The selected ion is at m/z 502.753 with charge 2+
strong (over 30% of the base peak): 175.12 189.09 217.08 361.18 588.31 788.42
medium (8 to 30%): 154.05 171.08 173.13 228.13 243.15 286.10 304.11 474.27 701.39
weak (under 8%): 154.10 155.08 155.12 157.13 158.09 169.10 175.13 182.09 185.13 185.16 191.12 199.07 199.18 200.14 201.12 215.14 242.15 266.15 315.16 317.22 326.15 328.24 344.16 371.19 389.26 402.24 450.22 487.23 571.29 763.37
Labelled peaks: 175.12 = y1 +R, 361.18 = y3 +GE, 474.27 = y4 +L, 588.31 = y5 +N, 701.39 = y6 +I, 788.42 = y7 +S, 217.08 = b2 +SE, 304.11 = b3 +S, 158.09 = y1-NH3, 344.16 = y3-NH3, 571.29 = y5-NH3, 199.07 = b2-H2O, 286.10 = b3-H2O, 189.09 = a2, 173.13 = internal SI-CO, 200.14 = internal IN-CO, 201.12 = internal SI, 228.13 = internal IN, 315.16 = internal SIN
Sequence: SESINLGER
Reliability: confident
PTMs: none; Chemical formula: C40H69N13O17; Share of listed intensity explained: 75%; Bonds covered: 6 of 8; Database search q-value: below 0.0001; Order not shown by the fragments: S1-E2, G7-E8

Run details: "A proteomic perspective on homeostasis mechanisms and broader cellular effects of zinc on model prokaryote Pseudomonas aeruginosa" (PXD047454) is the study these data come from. The sample under study is from Pseudomonas aeruginosa PAO1. The sample: material: cells; medium: M9 minimal medium; time: 16 h (mid-log phase). Proteins were subjected to digestion with trypsin. Data acquired on Q Exactive.